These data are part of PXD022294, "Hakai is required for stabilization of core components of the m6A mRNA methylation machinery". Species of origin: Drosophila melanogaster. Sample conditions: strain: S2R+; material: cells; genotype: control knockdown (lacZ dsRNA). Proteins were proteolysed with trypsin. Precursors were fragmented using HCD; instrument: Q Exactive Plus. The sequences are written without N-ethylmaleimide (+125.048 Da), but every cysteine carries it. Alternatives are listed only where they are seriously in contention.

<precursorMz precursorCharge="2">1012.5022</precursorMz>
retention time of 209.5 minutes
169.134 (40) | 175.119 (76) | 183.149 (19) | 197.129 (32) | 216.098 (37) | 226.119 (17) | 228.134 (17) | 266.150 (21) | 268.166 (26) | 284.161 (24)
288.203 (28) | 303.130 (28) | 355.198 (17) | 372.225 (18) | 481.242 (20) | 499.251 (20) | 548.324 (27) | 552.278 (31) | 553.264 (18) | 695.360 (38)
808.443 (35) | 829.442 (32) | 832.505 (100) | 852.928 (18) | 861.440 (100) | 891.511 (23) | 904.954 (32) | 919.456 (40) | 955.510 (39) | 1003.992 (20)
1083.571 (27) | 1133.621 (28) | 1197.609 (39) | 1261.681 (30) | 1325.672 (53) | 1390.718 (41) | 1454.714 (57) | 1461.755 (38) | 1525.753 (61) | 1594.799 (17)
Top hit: TNSPVAEQNQFLM[+15.9949]M[+15.9949]LLR (prob. 99%)
Mods: oxidation on M13 and oxidation on M14
Precursor mass error: +1.6 ppm
Backbone bonds with an ion: 13 of 16
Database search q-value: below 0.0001
From protein: FI17814p1 (plx, E1JJ52)
Organism: Drosophila melanogaster
Measured neutral mass: 2022.990 Da
Stretches of unproven order: T1-N2, P4-V5, M14-L15
Peaks accounted for: 169.134 -> internal-PV-CO | 175.119 -> y1 | 197.129 -> internal-PV | 216.098 -> b2 | 266.150 -> internal-SPV-H2O | 268.166 -> internal-PVA | 284.161 -> internal-SPV | 288.203 -> y2 | 303.130 -> b3 | 355.198 -> internal-SPVA | 481.242 -> b5-H2O | 499.251 -> b5 | 548.324 -> y4 | 552.278 -> b6-H2O | 553.264 -> b6-NH3 | 695.360 -> y5 | 808.443 -> y6 | 829.442 -> y14-CH4SO++ | 852.928 -> y14-NH3++ | 861.440 -> y14++ | 891.511 -> y7-CH4SO | 904.954 -> y15++ | 955.510 -> y7 | 1003.992 -> p-NH3++ | 1083.571 -> y8 | 1133.621 -> y9-CH4SO | 1197.609 -> y9 | 1261.681 -> y10-CH4SO | 1325.672 -> y10 | 1390.718 -> y11-CH4SO | 1454.714 -> y11 | 1461.755 -> y12-CH4SO | 1525.753 -> y12